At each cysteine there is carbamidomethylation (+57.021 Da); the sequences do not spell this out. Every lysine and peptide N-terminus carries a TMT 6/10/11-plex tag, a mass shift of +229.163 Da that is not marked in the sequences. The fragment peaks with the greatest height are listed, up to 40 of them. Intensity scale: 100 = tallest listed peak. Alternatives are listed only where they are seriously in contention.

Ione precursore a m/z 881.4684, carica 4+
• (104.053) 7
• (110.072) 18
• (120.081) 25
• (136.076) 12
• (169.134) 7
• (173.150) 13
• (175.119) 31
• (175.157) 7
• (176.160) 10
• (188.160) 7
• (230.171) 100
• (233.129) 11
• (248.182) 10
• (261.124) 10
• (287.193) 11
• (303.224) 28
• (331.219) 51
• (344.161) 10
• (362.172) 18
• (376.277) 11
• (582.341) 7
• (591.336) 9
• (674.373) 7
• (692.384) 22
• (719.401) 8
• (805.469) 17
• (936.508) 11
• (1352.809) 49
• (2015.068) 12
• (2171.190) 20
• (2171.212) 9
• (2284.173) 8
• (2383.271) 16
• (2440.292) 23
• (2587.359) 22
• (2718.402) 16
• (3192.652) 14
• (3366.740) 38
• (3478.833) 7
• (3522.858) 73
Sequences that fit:
- TPYTIMFGPDKCGEDYKLHFIFR 0.99
Calculated monoisotopic mass: 3521.8448 Da
Explained intensity: 81%
Bonds covered: 12 of 22
Protein: Calnexin (CANX, P27824)
Residues: 183-205
Species: Homo sapiens
Neutral mass: 3521.844 Da
Matched peaks:
• (104.053) 7 "imm. M"
• (110.072) 18 "imm. H"
• (120.081) 25 "imm. F"
• (136.076) 12 "imm. Y"
• (169.134) 7 "n/a"
• (173.150) 13 "n/a"
• (175.119) 31 "y1"
• (175.157) 7 "n/a"
• (176.160) 10 "n/a"
• (188.160) 7 "n/a"
• (230.171) 100 "tag ion"
• (233.129) 11 "int(PY-CO)"
• (248.182) 10 "n/a"
• (261.124) 10 "int(PY)"
• (287.193) 11 "n/a"
• (303.224) 28 "a1"
• (331.219) 51 "b1"
• (344.161) 10 "int(PYT-H2O)"
• (362.172) 18 "int(PYT)"
• (376.277) 11 "n/a"
• (582.341) 7 "y4"
• (591.336) 9 "b3"
• (674.373) 7 "b4-H2O"
• (692.384) 22 "b4"
• (719.401) 8 "y5"
• (805.469) 17 "b5"
• (936.508) 11 "b6"
• (1352.809) 49 "y8"
• (2015.068) 12 "n/a"
• (2171.190) 20 "y13"
• (2171.212) 9 "n/a"
• (2284.173) 8 "n/a"
• (2383.271) 16 "y15"
• (2440.292) 23 "y16"
• (2587.359) 22 "y17"
• (2718.402) 16 "y18"
• (3192.652) 14 "y22"
• (3366.740) 38 "n/a"
• (3478.833) 7 "n/a"
• (3522.858) 73 "precursor"

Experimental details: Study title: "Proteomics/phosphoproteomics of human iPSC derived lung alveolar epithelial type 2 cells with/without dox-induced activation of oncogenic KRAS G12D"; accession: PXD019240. Species of origin: Homo sapiens. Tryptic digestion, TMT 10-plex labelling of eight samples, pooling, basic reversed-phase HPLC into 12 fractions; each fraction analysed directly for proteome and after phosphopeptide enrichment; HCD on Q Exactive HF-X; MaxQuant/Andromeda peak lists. Enzyme: trypsin. Tandem mass spectra were obtained on Q Exactive HF-X. Fragment m/z values are singly charged equivalents where a charge could be assigned, and as recorded otherwise.